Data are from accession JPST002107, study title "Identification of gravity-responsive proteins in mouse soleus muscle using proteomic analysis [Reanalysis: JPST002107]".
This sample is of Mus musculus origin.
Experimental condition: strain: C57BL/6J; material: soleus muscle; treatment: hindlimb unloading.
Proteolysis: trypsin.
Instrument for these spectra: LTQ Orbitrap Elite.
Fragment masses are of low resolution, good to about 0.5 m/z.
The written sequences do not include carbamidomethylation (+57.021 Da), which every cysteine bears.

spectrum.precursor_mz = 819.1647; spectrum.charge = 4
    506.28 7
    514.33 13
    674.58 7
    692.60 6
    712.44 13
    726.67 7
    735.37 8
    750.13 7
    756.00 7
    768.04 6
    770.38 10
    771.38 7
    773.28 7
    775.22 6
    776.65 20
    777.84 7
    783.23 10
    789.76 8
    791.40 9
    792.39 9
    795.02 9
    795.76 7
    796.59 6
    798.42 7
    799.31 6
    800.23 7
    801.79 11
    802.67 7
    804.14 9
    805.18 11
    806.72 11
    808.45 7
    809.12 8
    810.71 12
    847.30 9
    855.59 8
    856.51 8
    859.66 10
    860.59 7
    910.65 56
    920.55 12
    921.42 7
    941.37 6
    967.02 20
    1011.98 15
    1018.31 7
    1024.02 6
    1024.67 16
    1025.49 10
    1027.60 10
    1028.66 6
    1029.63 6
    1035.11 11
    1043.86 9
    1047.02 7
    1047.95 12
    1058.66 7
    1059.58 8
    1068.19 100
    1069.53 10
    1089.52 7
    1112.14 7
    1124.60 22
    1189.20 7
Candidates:
1. (+43.01)-ENKNLQQEISDLTEQIAEGGKHIHELEK: speculative
2. ENK(+43.01)NLQQEISDLTEQIAEGGKHIHELEK: speculative
Measured neutral mass: 3272.630 Da
Explained peaks under the best match:
* 514.33 = b8²⁺
* 770.38 = b6
* 1027.60 = b8
* 859.66 = y15²⁺
* 795.02 = y14²⁺
* 771.38 = b6 M+1
* 1028.66 = b8 M+1
* 1024.02 = y18²⁺